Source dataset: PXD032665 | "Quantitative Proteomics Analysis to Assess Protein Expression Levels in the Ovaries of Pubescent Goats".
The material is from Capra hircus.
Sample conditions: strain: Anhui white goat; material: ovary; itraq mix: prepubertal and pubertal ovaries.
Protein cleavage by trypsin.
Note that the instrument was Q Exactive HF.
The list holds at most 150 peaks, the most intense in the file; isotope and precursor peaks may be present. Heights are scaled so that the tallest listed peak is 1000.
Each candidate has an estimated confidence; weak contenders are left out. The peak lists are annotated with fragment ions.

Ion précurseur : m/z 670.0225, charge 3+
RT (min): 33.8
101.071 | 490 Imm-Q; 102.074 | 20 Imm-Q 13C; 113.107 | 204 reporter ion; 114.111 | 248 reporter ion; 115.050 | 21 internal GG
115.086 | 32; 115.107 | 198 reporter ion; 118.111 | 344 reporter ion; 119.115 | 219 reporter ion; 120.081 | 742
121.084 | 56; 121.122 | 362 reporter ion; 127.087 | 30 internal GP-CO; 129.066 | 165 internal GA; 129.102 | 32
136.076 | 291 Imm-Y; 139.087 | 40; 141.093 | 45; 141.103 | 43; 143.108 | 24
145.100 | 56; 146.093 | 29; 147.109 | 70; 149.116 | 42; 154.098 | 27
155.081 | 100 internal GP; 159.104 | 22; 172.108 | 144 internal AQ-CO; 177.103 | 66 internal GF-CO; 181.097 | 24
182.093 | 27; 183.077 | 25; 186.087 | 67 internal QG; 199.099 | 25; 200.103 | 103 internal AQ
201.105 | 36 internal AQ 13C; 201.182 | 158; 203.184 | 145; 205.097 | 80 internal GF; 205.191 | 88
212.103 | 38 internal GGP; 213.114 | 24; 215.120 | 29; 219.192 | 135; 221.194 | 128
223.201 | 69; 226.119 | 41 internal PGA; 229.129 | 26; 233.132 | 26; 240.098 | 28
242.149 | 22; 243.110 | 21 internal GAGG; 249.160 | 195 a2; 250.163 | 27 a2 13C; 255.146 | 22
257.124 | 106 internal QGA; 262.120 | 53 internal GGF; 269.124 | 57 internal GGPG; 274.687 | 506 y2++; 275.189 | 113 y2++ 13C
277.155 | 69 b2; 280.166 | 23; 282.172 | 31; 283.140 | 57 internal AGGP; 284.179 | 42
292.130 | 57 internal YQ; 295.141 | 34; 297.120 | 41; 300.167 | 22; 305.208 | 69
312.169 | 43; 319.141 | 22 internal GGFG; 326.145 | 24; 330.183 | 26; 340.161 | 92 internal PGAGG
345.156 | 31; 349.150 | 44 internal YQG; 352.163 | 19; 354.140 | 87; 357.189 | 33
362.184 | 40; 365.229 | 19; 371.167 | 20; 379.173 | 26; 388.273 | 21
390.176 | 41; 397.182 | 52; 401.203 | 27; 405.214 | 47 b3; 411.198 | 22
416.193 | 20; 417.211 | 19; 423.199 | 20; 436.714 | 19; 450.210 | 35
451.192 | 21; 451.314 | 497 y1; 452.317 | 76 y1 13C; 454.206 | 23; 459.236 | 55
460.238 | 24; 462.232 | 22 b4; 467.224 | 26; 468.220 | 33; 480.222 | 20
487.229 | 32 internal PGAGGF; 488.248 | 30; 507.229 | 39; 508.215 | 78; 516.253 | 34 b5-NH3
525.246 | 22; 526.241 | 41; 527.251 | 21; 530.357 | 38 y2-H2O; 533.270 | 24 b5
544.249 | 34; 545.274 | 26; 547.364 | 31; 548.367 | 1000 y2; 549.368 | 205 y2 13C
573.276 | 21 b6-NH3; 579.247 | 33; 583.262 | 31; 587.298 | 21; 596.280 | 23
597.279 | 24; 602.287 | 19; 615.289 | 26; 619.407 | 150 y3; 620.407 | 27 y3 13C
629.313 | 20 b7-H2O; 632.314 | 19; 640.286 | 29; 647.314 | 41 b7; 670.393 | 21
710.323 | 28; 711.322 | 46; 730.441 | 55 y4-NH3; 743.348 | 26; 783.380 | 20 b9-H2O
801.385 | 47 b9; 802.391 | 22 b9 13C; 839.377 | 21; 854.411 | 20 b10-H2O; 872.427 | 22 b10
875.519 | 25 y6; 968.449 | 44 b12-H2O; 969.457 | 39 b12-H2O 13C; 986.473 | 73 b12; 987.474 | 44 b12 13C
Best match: LYQGAGGPGAGGFGAQAPK(itraq8), probability 0.99
Mods: an iTRAQ 8-plex tag on K19; Chemical formula: C83[13C]7H138N25[15N]O26; Theoretical neutral mass: 2007.0481 Da; Error: -1.2 ppm; Bonds covered: 12 of 18; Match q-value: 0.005; Order not fixed by the main ion series: L1-Y2, P8-G9, G14-Q16